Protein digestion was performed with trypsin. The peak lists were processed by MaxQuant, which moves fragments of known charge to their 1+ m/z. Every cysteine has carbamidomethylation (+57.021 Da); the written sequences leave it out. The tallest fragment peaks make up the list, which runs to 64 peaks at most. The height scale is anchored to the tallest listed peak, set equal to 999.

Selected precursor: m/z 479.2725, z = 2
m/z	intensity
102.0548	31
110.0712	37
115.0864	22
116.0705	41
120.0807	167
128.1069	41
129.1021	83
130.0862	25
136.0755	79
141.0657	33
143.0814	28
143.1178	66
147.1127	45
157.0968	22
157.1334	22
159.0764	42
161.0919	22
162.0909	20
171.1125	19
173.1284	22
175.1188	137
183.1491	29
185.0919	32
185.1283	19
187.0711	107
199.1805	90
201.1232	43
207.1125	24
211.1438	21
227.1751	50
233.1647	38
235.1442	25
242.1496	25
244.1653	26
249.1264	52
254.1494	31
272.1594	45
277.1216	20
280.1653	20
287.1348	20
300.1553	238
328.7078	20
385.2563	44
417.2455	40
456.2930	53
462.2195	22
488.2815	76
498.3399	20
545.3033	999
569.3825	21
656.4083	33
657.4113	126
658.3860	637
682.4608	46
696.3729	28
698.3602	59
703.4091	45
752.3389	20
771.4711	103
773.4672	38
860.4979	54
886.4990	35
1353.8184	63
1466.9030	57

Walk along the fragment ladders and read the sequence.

With m/z 479.2725 and charge 2+, the precursor has a neutral mass of 956.530 Da.

y ions read from the C-terminal end; the starting point is water plus a proton (19.018):
y1 175.1188: +156.1010 = R
y3 417.2455: +242.1267 = a gap that fits E + L/I, or K + N (order open)
y4 488.2815: +71.0360 = A
y5 545.3033: +57.0218 = G
y6 658.3860: +113.0827 = L/I
y7 771.4711: +113.0851 = L/I
y8 886.4990: +115.0279 = D
Taking the last y ion from MH+ leaves 71.04 = A

Starting from a proton (1.007), the b series reads from the N-terminus:
b(n) 187.0711: +186.0638 = a gap that fits W, or A + D, or E + G (order open)
b(n) 300.1553: +113.0842 = L/I

Putting the steps together: ADLLGA(242.1267 Da)R. This is not a full sequence. Read L as L or I.

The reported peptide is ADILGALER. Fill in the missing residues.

242.1267 Da is LE, whose residues add up to 242.127.
Its calculated mass is 956.529 Da, and the precursor gives 956.530.

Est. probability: 99%
Assignments: {"102.0548": "imm(E)", "143.1178": "internal LG-CO", "157.1334": "internal AL-CO", "159.0764": "a2", "171.1125": "internal LG", "175.1188": "y1", "185.1283": "internal AL", "187.0711": "b2", "199.1805": "internal IL-CO", "227.1751": "internal IL", "242.1496": "internal LGA", "272.1594": "a3", "287.1348": "y2-NH3", "300.1553": "b3", "417.2455": "y3", "488.2815": "y4", "545.3033": "y5", "658.3860": "y6", "771.4711": "y7", "886.4990": "y8"}